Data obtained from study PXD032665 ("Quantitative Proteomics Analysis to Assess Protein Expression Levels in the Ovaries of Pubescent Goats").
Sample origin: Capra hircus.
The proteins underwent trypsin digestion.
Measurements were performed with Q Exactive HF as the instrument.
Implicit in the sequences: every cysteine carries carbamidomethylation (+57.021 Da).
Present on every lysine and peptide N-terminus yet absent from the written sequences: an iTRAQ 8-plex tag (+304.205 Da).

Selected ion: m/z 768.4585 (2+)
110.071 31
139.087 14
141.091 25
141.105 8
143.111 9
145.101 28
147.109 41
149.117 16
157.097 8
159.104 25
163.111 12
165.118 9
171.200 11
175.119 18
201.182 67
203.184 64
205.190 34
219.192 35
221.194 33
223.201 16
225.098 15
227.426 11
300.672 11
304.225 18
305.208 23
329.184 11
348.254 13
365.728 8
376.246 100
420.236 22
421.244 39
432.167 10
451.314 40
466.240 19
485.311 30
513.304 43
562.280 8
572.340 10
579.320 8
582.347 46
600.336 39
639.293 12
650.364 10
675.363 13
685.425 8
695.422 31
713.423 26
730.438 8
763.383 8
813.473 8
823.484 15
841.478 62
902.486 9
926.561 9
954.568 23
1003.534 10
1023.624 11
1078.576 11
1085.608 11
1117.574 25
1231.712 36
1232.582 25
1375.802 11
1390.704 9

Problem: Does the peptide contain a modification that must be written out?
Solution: Modifications to report: none.

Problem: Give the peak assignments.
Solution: 376.246 = b1+, 841.478 = b5+, 513.304 = b2+, 451.314 = y1+, 600.336 = b3+, 421.244 = b5++, 695.422 = b4-H2O+, 110.071 = H immonium, 485.311 = a2+, 713.423 = b4+, 954.568 = b6+, 466.240 = int HSIQ, 823.484 = b5-H2O+, 348.254 = a1+, 1023.624 = y6+, 1085.608 = b7+, 572.340 = a3+, 685.425 = a4+

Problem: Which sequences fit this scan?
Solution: AHSIQIMK - 98%

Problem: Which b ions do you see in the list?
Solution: b1, b2, b3, b4, b5, b6 and b7.

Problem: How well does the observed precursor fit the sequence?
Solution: We calculate m/z 768.4630, so the error is -5.9 ppm.

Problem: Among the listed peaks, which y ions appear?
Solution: y1 and y6.